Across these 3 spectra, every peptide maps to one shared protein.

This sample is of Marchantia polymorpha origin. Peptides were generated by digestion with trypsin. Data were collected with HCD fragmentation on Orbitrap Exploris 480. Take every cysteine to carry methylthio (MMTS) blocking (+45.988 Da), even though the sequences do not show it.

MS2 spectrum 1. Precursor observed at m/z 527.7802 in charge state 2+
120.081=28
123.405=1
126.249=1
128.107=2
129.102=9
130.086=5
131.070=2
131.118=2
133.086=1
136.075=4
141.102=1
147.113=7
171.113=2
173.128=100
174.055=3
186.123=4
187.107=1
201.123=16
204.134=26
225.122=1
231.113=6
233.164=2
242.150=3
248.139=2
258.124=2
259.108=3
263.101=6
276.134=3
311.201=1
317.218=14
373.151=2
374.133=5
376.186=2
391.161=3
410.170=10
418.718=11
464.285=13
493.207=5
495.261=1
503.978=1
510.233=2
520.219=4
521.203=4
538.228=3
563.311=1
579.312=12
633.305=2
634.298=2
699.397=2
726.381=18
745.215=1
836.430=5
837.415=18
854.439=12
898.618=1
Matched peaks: y(1) +K 147.113; y(2) +G 204.134; y(3) +L 317.218; y(4) +F 464.285; y(5) +D 579.312; y(6) +F 726.381; y(7) +Q 854.439; b(2) +SL 201.123; y(1)-H2O 129.102; y(1)-NH3 130.086; y(2)-H2O 186.123; y(2)-NH3 187.107; y(7)-H2O 836.430; y(7)-NH3 837.415; y(7)-H2O 2+ 418.718; a(2) 173.128; int LG 171.113; int LQ 242.150; int QF-CO 248.139; int FD 263.101; int QF 276.134; int DFL 376.186; int QFD 391.161; int FDF 410.170; int QFDF 538.228; imm(F) 120.081
ID: SLQFDFLGK, probability 99%

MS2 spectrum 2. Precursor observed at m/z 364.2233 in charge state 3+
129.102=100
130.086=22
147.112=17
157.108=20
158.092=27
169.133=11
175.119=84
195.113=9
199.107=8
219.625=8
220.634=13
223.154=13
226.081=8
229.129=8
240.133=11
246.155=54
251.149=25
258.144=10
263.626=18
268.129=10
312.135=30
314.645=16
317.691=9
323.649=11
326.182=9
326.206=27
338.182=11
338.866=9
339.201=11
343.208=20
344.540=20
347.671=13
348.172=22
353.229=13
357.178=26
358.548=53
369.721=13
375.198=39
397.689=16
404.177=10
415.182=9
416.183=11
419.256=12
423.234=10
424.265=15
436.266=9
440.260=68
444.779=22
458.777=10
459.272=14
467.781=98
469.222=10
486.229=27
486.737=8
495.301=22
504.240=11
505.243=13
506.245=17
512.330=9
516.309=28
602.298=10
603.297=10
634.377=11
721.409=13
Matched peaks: y(1) +R 175.119; y(2) +A 246.155; y(3) +P 343.208; y(4) +P 440.260; y(4) 2+ 220.634; y(7) 2+ +AAR 369.721; y(8) 2+ +V 419.256; y(9) 2+ +P 467.781; b(3) +RPV 353.229; b(4) +A 424.265; b(5) +A 495.301; b(6) 2+ +R 326.206; b(9) 2+ +PPA 458.777; y(1)-H2O 157.108; y(1)-NH3 158.092; y(2)-NH3 229.129; y(3)-NH3 326.182; y(4)-NH3 423.234; y(7)-NH3 721.409; y(9)-NH3 2+ 459.272; b(6)-NH3 634.377; b(6)-NH3 2+ 317.691; prec-NH3 3+ 358.548; int PP 195.113; int PVAA 339.201
ID: RPVAARPPAR, probability 99%

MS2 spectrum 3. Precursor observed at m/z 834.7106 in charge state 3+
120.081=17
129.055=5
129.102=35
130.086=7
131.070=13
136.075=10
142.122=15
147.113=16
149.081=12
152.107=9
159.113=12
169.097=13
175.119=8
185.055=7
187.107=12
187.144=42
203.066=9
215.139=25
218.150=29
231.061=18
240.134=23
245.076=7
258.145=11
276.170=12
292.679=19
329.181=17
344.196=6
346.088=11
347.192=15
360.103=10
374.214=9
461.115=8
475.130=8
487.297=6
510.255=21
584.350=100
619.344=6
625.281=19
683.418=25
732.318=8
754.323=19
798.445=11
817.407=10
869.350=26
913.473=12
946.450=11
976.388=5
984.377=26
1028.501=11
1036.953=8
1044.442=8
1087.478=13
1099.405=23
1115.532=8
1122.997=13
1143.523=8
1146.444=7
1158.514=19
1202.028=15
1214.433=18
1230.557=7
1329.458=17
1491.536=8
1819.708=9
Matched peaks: y(1) +R 175.119; y(3) +AQ 374.214; y(4) +L 487.297; y(5) +P 584.350; y(5) 2+ 292.679; y(6) +V 683.418; y(7) +D 798.445; y(8) +D 913.473; y(9) +D 1028.501; y(10) +D 1143.523; y(18) 2+ 1036.953; y(19) 2+ +T 1087.478; y(20) 2+ +A 1122.997; y(21) 2+ +A 1158.514; y(22) 2+ +S 1202.028; b(2) +VS 187.107; b(3) +A 258.145; b(4) +A 329.181; b(11) 1115.532; b(12) +D 1230.557; b(17) 1819.708; b(2)-H2O 169.097; b(3)-H2O 240.134; a(2) 159.113; int DD-CO 203.066; int DD 231.061; int DE 245.076; int DDD 346.088; int DDE 360.103; int DDDD 461.115; int DDED 475.130
ID: VSAATADRDLDDEDDDDVPLAQR, probability 99%

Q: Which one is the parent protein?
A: DNA topoisomerase I (AXG93_1247s1150, A0A176WPS1).

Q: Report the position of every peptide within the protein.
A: RPVAARPPAR (242-251), VSAATADRDLDDEDDDDVPLAQR (387-409), SLQFDFLGK (779-787).

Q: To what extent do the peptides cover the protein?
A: Sequence coverage is 4% (42 of 1020 residues).